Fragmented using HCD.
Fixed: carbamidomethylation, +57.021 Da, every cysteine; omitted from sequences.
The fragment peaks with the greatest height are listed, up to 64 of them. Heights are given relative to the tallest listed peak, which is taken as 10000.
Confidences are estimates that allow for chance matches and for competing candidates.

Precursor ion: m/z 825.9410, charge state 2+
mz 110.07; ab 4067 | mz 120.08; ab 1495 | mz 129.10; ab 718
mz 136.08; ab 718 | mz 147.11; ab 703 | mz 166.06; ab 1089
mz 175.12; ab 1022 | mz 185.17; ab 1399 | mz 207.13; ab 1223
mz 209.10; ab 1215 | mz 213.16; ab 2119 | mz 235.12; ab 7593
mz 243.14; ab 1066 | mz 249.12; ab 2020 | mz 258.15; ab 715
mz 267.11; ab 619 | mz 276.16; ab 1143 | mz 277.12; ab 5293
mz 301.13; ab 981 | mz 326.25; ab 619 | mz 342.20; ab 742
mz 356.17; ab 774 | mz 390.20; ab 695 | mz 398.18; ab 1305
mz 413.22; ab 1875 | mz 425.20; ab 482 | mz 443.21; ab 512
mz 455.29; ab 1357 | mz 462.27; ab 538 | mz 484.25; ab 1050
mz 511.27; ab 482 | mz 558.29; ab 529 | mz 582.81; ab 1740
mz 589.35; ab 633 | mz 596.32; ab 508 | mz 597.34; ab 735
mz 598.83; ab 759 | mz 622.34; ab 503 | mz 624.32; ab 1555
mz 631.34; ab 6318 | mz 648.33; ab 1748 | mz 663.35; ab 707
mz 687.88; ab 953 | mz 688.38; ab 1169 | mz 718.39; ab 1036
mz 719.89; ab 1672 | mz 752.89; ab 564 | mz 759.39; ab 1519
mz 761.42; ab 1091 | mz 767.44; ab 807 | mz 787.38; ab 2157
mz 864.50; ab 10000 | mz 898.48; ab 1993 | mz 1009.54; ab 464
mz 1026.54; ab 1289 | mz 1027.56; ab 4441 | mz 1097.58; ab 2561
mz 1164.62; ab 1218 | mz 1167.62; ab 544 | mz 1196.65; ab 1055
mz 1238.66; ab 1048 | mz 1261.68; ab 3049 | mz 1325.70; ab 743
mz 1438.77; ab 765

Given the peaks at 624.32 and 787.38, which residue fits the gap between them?
The match is tyrosine (Y): gap 163.06, residue mass 163.06.

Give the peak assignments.
ion	m/z
y1 +K	147.11
y2 +Q[Deamidated]	276.16
y3 +H	413.22
y4 +A	484.25
y5 +L	597.34
y7 +GL	767.44
y8 +P	864.50
y9 +Y	1027.56
y10 +H	1164.62
y10²⁺	582.81
y11 +P	1261.68
y11²⁺	631.34
y12²⁺ +L	687.88
b2 +FE	277.12
b3 +L	390.20
b5 +PH	624.32
b6 +Y	787.38
b10	1167.62
b11 +A	1238.66
b13²⁺ +HQ[Deamidated]	752.89
y1-H2O	129.10
y2-H2O	258.15
a2	249.12
a5	596.32
a6	759.39
int PH-CO	207.13
int AH	209.10
int PH	235.12
int EL	243.14
int HQ[Deamidated]	267.11
int HY	301.13
int PHY	398.18
int LPHY	511.27
int PGLLAH	589.35
immonium H	110.07
immonium F	120.08
immonium Y	136.08
y12²⁺ M+1	688.38

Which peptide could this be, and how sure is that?
FELPHYPGLLAHQ[Deamidated]K
Probability: 99%

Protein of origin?
Mucin-7 (MUC7, Q8TAX7), residues 43 to 56.

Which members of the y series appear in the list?
y1, y2, y3, y4, y5, y7, y8, y9, y10, y11 and y12.

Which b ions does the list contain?
b2, b3, b5, b6, b10, b11 and b13.

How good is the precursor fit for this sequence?
With a calculated m/z of 825.9356, the error comes to +6.6 ppm.